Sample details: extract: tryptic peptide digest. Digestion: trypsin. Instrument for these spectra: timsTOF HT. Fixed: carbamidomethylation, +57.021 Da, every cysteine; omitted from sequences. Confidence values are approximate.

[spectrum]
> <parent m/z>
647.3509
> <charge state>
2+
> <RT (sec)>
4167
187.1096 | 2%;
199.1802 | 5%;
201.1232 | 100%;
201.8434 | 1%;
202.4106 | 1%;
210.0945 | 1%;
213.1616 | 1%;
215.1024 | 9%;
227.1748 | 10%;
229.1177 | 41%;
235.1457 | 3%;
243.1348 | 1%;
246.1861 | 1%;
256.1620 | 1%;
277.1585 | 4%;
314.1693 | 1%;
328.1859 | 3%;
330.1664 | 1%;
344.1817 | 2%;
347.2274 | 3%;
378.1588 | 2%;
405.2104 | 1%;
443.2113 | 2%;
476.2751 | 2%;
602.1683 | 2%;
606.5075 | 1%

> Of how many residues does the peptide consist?
11 residues in total.

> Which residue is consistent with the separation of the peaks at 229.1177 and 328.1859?
A gap of 99.0682 fits valine (V), residue mass 99.0684.

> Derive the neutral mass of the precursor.
A neutral mass of 1292.687 Da follows from (m/z − 1.00728) × 2.

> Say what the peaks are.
[(201.1232, "a2"), (215.1024, "internal VD"), (229.1177, "b2"), (243.1348, "internal LE"), (314.1693, "internal VDV"), (328.1859, "b3"), (330.1664, "internal ETV"), (344.1817, "internal LET"), (347.2274, "y3"), (443.2113, "b4"), (476.2751, "y4")]

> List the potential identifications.
DLVDVYLETVK (confident, 99%)

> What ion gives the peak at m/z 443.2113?
The peak at m/z 443.2113 comes from b4, that is, the first 4 residues (DLVD), charge 1+.

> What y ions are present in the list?
y3 and y4.

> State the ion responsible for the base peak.
For m/z 201.1232, the assignment is a2: the first 2 residues (DL), charge 1+, minus CO.